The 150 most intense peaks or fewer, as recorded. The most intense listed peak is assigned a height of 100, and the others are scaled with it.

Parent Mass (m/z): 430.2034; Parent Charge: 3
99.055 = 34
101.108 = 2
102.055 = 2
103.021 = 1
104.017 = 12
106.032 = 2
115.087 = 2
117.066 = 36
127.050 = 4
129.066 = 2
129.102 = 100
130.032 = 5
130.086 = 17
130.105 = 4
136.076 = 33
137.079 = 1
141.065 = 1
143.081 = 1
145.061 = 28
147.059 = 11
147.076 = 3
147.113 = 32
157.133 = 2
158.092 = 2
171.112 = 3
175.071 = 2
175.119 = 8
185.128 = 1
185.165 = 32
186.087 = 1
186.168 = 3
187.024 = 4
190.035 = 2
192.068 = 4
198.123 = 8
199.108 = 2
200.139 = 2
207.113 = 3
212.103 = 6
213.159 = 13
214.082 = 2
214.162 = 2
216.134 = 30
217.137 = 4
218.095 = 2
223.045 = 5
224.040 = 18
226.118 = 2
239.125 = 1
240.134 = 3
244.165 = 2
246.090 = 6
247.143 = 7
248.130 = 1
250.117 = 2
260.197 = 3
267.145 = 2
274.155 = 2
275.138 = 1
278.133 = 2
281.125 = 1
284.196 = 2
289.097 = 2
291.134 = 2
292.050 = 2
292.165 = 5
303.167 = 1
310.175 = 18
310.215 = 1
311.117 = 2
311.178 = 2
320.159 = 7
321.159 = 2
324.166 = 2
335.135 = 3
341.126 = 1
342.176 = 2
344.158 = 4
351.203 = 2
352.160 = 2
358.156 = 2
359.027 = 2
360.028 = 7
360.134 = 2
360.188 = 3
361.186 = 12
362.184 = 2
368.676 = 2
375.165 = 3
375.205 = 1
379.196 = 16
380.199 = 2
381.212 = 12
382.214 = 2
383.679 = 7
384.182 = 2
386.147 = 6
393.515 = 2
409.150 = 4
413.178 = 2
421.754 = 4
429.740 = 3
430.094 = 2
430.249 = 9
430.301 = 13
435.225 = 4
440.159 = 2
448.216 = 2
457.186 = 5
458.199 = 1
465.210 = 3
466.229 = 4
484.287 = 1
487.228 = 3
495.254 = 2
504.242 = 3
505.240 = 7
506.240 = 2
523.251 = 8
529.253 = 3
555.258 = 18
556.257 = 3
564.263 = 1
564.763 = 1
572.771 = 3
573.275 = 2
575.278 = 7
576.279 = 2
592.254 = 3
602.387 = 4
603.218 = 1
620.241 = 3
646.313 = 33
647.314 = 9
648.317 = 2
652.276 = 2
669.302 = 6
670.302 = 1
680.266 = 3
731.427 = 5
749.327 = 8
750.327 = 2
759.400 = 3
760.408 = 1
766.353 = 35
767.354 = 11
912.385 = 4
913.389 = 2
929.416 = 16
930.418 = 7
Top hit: GSSKYPNC[Propionamide]AYK
Estimated confidence: very high, 99%
Modified residues: propionamide on C8
Elemental formula: C56H85N15O18S
Precursor mass error: -2.6 ppm
Backbone bonds with an ion: 9 of 10
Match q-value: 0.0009
Source protein: Ribonuclease pancreatic (RNASE1, P61823)
Residues: 114-124
Taxon: Bos taurus
Precursor neutral mass: 1287.588 Da
Specificity: one end was not made by the enzyme
Assignments:
m/z 129.102: y1-H2O
m/z 117.066: a2
m/z 766.353: y6
m/z 136.076: immonium Y
m/z 147.113: y1
m/z 145.061: b2
m/z 555.258: y4
m/z 310.175: y2
m/z 130.086: y1-NH3
m/z 929.416: y7
m/z 379.196: internal SKY
m/z 381.212: y3
m/z 361.186: internal SKY-H2O
m/z 767.354: y6+i
m/z 523.251: b5
m/z 749.327: y6-NH3
m/z 383.679: y6(2+)
m/z 505.240: b5-H2O
m/z 930.418: y7+i
m/z 669.302: y5
m/z 386.147: internal PNC[Propionamide]
m/z 292.165: y2-H2O
m/z 457.186: internal PNC[Propionamide]A
m/z 409.150: internal C[Propionamide]AY
m/z 912.385: y7-NH3
m/z 127.050: b2-H2O
m/z 130.105: y1-H2O+i
m/z 466.229: internal SSKY
m/z 556.257: y4+i
m/z 529.253: y8(2+)
m/z 572.771: y9(2+)
m/z 147.076: y2-NH3(2+)
m/z 465.210: y7(2+)
m/z 375.165: y6-NH3(2+)
m/z 360.188: b4
m/z 750.327: y6-NH3+i
m/z 384.182: y6(2+)+i
m/z 380.199: internal SKY+i
m/z 278.133: y4(2+)
m/z 342.176: b4-H2O
m/z 101.108: immonium K
m/z 311.178: y2+i
m/z 214.082: b3-H2O
m/z 573.275: y9(2+)+i
m/z 652.276: y5-NH3
m/z 382.214: y3+i
m/z 360.134: internal NC[Propionamide]A
m/z 506.240: b5-H2O+i
m/z 495.254: a5
m/z 913.389: y7-NH3+i
m/z 137.079: immonium Y+i
m/z 564.763: y9-NH3(2+)+i
m/z 303.167: internal SSK
m/z 670.302: y5+i
m/z 564.263: y9-NH3(2+)

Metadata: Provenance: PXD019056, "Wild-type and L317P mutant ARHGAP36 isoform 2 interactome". The sample was prepared from Mus musculus. Experimental condition: strain: NIH-3T3; material: fibroblast cells; treatment: retroviral transduction of ARHGAP36-LAP; time: 24 hours after transduction; medium: DMEM with 10% calf serum; extract: LAP tandem affinity purification (anti-GFP and S-protein beads), on-bead digest. Enzyme: trypsin.